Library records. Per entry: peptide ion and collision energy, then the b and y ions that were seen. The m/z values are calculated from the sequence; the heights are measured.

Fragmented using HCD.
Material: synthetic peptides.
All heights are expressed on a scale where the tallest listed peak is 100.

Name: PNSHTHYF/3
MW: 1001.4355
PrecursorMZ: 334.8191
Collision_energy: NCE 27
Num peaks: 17
166.086 100 y1
212.103 22 b2
218.601 5 b4(2+)
299.135 10 b3
329.150 54 y2
337.654 44 b6(2+)
352.661 12 y5(2+)
396.177 22 y6(2+)
419.186 11 b7(2+)
436.194 16 b4
453.199 23 y7(2+)
466.208 11 y3
537.242 21 b5
567.256 15 y4
674.300 27 b6
704.315 8 y5
791.347 4 y6

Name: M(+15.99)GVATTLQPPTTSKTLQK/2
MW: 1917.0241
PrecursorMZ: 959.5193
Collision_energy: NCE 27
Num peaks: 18
147.113 2 y1
205.064 4 b2
304.133 11 b3
375.170 4 b4
476.217 4 b5
577.265 4 b6
690.349 5 b7
704.430 3 y6
772.438 3 y14(2+)
807.957 5 y15(2+)
818.408 17 b8
1003.578 5 y9
1100.631 100 y10
1228.690 9 y11
1341.774 9 y12
1442.821 7 y13
1543.869 6 y14
1614.906 10 y15

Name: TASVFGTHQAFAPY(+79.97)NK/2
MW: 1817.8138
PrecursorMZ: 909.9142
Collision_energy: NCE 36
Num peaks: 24
147.113 8 y1
173.092 18 b2
260.124 21 b3
261.156 18 y2
359.193 2 b4
504.185 14 y3
578.253 4 y9(2+)
601.238 100 y4
657.287 2 y11(2+)
672.275 27 y5
730.822 6 y12(2+)
780.356 1 y13(2+)
801.389 8 b8
819.344 9 y6
823.872 1 y14(2+)
890.381 11 y7
929.448 16 b9
1000.485 18 b10
1147.553 20 b11
1155.498 5 y9
1218.590 14 b12
1256.546 1 y10
1313.567 5 y11
1460.636 4 y12

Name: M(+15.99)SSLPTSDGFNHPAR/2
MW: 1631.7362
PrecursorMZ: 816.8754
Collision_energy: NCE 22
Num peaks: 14
235.075 17 b2
322.107 8 b3
343.209 20 y3
435.191 16 b4
599.784 24 y11(2+)
656.326 13 y12(2+)
699.842 10 y13(2+)
798.401 23 y7
835.350 12 b8
913.427 12 y8
1000.460 10 y9
1198.560 100 y11
1290.542 10 b12
1398.676 8 y13

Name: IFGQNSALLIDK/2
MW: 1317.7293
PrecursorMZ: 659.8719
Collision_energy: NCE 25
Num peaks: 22
147.113 3 y1
261.160 34 b2
262.140 17 y2
318.181 4 b3
375.224 10 y3
446.240 4 b4
488.308 10 y4
501.285 2 y9(2+)
529.796 4 y10(2+)
560.283 2 b5
601.392 6 y5
603.330 36 y11(2+)
672.429 7 y6
718.352 2 b7
759.461 11 y7
831.436 4 b8
873.504 25 y8
944.520 5 b9
1001.563 6 y9
1057.604 3 b10
1058.584 100 y10
1205.652 14 y11

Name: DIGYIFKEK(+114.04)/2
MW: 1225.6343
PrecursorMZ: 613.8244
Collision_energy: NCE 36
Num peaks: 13
229.118 68 b2
261.156 30 y1
286.140 81 b3
389.727 2 y5(2+)
390.198 31 y2
449.203 15 b4
518.293 96 y3
562.287 1 b5
665.362 100 y4
778.446 50 y5
941.509 13 y6
966.493 1 b8
998.531 33 y7

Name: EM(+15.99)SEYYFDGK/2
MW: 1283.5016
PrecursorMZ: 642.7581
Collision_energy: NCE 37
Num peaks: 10
147.113 14 y1
204.134 100 y2
277.085 12 b2
319.161 80 y3
364.117 4 b3
466.230 69 y4
629.293 39 y5
792.356 22 y6
921.399 4 y7
1008.431 11 y8

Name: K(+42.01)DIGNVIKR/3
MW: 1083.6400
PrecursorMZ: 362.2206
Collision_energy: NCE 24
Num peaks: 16
175.119 16 y1
208.653 6 y3(2+)
258.187 8 y4(2+)
286.140 28 b2
303.214 37 y2
315.208 8 y5(2+)
343.719 57 y6(2+)
399.224 10 b3
400.261 78 y7(2+)
416.298 54 y3
456.245 6 b4
457.775 100 y8(2+)
515.366 16 y4
570.288 23 b5
629.409 10 y5
686.431 59 y6